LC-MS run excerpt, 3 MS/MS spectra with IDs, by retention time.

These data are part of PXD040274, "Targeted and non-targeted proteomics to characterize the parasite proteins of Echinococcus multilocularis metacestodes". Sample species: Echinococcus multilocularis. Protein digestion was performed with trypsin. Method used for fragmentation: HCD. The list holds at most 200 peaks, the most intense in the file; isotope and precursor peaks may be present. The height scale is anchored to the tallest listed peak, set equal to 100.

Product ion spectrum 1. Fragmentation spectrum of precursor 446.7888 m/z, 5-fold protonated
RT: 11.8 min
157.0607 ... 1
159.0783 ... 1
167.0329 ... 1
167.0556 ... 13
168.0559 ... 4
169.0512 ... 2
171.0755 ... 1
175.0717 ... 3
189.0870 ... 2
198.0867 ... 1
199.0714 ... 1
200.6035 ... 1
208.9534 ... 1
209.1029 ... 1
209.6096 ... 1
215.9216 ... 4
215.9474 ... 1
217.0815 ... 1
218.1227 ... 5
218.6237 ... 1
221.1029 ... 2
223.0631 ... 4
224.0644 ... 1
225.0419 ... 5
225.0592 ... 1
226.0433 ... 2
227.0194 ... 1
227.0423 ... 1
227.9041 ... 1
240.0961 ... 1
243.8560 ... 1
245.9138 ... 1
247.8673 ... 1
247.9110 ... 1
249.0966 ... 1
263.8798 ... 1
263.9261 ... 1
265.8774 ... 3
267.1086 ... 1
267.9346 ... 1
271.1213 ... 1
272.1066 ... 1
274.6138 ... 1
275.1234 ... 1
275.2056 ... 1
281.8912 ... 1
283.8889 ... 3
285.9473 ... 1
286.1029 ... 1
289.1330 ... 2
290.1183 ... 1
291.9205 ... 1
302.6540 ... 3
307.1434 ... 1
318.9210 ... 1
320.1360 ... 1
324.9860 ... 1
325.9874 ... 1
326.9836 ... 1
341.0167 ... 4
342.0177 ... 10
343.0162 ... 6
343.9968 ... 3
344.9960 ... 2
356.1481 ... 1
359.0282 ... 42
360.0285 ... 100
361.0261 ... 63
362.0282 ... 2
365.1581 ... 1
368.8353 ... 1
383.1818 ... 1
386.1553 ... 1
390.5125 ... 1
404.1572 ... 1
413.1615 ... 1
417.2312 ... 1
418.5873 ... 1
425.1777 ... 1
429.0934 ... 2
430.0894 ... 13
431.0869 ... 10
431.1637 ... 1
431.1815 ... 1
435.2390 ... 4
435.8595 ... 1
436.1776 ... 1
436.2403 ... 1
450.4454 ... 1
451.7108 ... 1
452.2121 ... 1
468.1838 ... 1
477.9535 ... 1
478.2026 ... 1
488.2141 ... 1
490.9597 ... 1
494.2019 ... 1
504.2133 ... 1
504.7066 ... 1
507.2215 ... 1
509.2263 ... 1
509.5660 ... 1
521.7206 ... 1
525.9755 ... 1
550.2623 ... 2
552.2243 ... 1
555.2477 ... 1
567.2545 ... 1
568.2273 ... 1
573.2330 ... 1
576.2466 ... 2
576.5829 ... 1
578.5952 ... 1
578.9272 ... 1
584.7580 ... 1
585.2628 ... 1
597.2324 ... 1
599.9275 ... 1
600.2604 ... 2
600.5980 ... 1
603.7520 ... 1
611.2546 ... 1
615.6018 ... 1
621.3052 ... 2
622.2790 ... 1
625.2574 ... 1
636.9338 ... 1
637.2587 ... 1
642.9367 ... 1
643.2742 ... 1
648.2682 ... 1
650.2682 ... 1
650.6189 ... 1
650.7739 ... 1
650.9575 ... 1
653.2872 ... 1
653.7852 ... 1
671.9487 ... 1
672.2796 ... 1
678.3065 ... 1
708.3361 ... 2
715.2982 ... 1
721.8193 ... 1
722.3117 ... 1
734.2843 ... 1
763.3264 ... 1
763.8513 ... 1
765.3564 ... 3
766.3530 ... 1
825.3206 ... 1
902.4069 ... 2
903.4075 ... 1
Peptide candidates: {"(ac)-SSSEAHM(ox)HHHEHGSADC(cam)KK": "highly likely"}
Bond coverage: 14 of 18
Protein match: Expressed conserved protein (EmuJ_000108800, A0A087VYA2)
Position in protein: 2-20
Order not fixed by the main ion series: S1-S2, H6-M7, H10-E11
Ion assignments: 189.0870 [a2]; 199.0714 [b2-H2O]; 209.6096 [y3-NH3(2+)]; 217.0815 [b2]; 218.1227 [y3(2+)]; 218.6237 [y3(2+)+i]; 275.2056 [y2]; 286.1029 [b3-H2O]; 383.1818 [y7(2+)]; 435.2390 [y3]; 435.8595 [y11(3+)]; 436.2403 [y3+i]; 451.7108 [y8(2+)]; 452.2121 [y8(2+)+i]; 507.2215 [y9-H2O(2+)]; 550.2623 [y4]; 576.2466 [y14(3+)]; 576.5829 [y14(3+)+i]; 584.7580 [y10(2+)]; 585.2628 [y10(2+)+i]; 599.9275 [y15(3+)]; 600.2604 [y15(3+)+i]; 600.5980 [y15(3+)+2i]; 621.3052 [y5]; 642.9367 [y16(3+)]; 643.2742 [y16(3+)+i]; 653.2872 [y11(2+)]; 653.7852 [y11(2+)+i]; 671.9487 [y17(3+)]; 672.2796 [y17(3+)+i]; 708.3361 [y6]; 721.8193 [y12(2+)]; 765.3564 [y7]; 766.3530 [y7+i]; 902.4069 [y8]; 903.4075 [y8+i]

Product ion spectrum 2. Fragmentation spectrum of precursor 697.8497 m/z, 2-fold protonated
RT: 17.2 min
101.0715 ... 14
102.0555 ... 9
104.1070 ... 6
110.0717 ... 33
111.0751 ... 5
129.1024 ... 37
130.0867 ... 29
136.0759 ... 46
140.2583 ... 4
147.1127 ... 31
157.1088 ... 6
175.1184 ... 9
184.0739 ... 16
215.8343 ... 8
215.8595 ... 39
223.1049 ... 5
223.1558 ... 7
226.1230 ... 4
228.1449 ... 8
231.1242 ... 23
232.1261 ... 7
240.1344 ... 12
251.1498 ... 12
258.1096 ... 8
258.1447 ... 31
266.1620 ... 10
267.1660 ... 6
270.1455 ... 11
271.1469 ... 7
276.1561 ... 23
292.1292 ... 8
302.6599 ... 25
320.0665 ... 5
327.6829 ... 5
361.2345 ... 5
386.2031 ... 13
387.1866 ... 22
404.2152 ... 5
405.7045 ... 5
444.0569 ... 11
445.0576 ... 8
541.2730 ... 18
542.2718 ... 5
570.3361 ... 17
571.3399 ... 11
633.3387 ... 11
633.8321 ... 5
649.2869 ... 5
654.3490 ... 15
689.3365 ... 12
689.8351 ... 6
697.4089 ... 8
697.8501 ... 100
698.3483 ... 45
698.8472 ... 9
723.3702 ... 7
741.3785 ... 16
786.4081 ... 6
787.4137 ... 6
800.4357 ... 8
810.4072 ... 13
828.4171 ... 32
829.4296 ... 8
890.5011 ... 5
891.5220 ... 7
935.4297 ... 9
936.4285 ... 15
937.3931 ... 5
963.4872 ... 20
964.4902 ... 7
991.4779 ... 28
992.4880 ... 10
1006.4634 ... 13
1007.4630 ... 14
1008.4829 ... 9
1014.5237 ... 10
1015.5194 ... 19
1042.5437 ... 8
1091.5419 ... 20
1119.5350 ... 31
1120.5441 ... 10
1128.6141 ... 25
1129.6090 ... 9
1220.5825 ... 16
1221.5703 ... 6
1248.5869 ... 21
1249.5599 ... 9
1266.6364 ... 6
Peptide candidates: {"RAPSELSSYQEK": "almost certain"}
Bond coverage: 8 of 11
Protein match: Proteasome subunit alpha type (EmuJ_000750500, A0A068Y9N0)
Position in protein: 51-62
Order not fixed by the main ion series: R1-A2, P3-E5
Ion assignments: 101.0715 [imm(Q)]; 102.0555 [imm(E)]; 129.1024 [y1-H2O]; 130.0867 [y1-NH3]; 136.0759 [imm(Y)]; 147.1127 [y1]; 228.1449 [b2]; 258.1096 [int QE]; 258.1447 [y2-H2O]; 276.1561 [y2]; 292.1292 [int YQ]; 327.6829 [b6(2+)]; 386.2031 [y3-H2O]; 387.1866 [y3-NH3]; 404.2152 [y3]; 405.7045 [b8-H2O(2+)]; 541.2730 [b5]; 542.2718 [b5+i]; 654.3490 [b6]; 689.3365 [precursor-NH3(2+)]; 689.8351 [precursor-NH3(2+)+i]; 697.8501 [precursor(2+)]; 698.3483 [precursor(2+)+i]; 698.8472 [precursor(2+)+2i]; 723.3702 [b7-H2O]; 741.3785 [b7]; 810.4072 [b8-H2O]; 828.4171 [b8]; 963.4872 [a9]; 964.4902 [a9+i]; 991.4779 [b9]; 992.4880 [b9+i]; 1091.5419 [a10]; 1119.5350 [b10]; 1120.5441 [b10+i]; 1220.5825 [y11-H2O]; 1221.5703 [y11-NH3]; 1248.5869 [b11]

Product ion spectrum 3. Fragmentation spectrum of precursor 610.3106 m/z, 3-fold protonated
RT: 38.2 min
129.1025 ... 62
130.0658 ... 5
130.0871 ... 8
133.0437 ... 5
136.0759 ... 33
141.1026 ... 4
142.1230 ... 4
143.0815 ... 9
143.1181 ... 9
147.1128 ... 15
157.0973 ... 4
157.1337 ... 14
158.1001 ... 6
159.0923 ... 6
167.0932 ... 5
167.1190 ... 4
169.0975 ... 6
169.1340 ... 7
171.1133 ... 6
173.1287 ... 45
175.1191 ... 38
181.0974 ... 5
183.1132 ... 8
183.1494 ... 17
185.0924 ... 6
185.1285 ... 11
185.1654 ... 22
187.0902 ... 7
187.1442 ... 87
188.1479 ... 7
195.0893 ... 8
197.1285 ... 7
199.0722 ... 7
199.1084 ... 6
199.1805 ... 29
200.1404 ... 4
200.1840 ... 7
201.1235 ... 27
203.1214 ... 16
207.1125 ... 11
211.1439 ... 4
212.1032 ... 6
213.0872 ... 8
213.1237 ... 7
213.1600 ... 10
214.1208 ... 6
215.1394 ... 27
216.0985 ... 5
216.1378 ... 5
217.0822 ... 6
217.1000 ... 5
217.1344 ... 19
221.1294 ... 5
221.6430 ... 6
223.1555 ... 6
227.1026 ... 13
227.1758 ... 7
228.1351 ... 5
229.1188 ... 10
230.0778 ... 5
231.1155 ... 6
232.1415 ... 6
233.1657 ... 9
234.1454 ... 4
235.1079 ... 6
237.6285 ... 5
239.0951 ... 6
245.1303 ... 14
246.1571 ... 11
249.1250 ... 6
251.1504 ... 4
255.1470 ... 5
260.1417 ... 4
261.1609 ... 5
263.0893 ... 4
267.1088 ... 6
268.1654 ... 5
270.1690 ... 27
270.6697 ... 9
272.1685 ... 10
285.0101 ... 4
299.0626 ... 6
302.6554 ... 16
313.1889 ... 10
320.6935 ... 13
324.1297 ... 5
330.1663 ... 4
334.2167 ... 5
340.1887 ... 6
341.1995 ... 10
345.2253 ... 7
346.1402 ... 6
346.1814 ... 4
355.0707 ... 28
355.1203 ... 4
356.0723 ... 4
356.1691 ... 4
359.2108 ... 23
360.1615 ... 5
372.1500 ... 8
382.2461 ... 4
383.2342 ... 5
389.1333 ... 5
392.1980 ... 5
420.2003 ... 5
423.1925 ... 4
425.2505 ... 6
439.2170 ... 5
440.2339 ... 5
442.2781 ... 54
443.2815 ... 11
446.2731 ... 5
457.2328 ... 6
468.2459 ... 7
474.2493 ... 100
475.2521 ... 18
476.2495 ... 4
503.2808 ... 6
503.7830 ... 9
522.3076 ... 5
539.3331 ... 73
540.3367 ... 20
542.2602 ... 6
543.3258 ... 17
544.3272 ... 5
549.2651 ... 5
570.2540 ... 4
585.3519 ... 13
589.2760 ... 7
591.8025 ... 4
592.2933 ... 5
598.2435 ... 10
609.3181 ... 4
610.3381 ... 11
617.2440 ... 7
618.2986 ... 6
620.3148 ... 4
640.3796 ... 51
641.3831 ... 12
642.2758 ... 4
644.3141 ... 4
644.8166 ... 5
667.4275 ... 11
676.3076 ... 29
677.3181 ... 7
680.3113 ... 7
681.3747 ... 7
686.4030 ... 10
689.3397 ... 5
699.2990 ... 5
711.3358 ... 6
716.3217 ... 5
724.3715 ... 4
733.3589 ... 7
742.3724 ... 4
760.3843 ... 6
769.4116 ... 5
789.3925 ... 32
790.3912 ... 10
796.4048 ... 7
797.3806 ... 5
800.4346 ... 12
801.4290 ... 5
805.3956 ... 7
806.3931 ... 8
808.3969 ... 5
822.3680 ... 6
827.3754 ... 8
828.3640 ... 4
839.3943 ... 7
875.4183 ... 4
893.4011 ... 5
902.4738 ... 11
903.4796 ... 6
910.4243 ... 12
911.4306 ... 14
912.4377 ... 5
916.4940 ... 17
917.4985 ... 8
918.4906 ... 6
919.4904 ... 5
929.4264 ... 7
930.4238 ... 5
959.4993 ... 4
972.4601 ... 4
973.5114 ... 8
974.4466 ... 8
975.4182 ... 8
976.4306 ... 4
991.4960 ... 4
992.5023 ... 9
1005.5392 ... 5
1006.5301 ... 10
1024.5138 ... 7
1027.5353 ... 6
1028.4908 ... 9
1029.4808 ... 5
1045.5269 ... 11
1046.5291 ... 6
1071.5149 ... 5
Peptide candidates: {"TLMMLGHEFEPPTLGR": "highly likely"}
Bond coverage: 12 of 15
Protein match: Mitochondrial carrier 2 (EmuJ_000505100, A0A068Y6G6)
Position in protein: 36-51
Order not fixed by the main ion series: T1-L2, M4-L5, F9-E10
Ion assignments: 175.1191 [y1]; 187.1442 [a2]; 188.1479 [a2+i]; 197.1285 [b2-H2O]; 215.1394 [b2]; 232.1415 [y2]; 272.1685 [y5(2+)]; 320.6935 [y6(2+)]; 345.2253 [y3]; 346.1814 [b3]; 446.2731 [y4]; 543.3258 [y5]; 544.3272 [y5+i]; 591.8025 [y10(2+)]; 620.3148 [y11(2+)]; 640.3796 [y6]; 641.3831 [y6+i]; 742.3724 [y13(2+)]; 916.4940 [y8]; 917.4985 [y8+i]; 1045.5269 [y9]; 1046.5291 [y9+i]